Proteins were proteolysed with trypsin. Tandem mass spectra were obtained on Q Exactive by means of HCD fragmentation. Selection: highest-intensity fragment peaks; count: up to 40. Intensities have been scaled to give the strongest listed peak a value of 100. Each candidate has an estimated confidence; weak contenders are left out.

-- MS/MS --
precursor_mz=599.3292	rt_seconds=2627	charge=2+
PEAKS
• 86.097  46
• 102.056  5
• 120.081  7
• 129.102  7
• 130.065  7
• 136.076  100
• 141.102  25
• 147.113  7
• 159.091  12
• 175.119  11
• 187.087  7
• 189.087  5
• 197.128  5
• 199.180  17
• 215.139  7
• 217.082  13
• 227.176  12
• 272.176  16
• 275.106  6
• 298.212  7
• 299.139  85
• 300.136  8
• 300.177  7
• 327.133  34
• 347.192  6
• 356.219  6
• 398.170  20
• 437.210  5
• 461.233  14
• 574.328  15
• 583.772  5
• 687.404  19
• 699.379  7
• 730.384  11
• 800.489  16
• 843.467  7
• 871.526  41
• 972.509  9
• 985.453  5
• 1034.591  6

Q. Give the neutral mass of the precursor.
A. 1196.644 Da, the result of (m/z minus 1.00728) times 2.

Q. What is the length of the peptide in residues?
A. Peptide length = 10 residues.

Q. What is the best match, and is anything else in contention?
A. YYALLINAEK
Confidence: 99%

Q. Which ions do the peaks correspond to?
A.
immonium Y	136.076
a2	299.139
immonium L/I	86.097
y8	871.526
b2	327.133
b3	398.170
y6	687.404
int(LL-28)	199.180
y7	800.489
y5	574.328
y4	461.233
int(LL)	227.176
int(ALL)	298.212
y1-18	129.102
y1	147.113
y9	1034.591
y3	347.192
immonium E	102.056

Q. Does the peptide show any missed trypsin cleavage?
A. Zero.

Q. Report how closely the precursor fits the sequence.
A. -0.2 ppm, based on a calculated m/z of 599.3293.

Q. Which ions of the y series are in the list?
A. y1, y3, y4, y5, y6, y7, y8 and y9.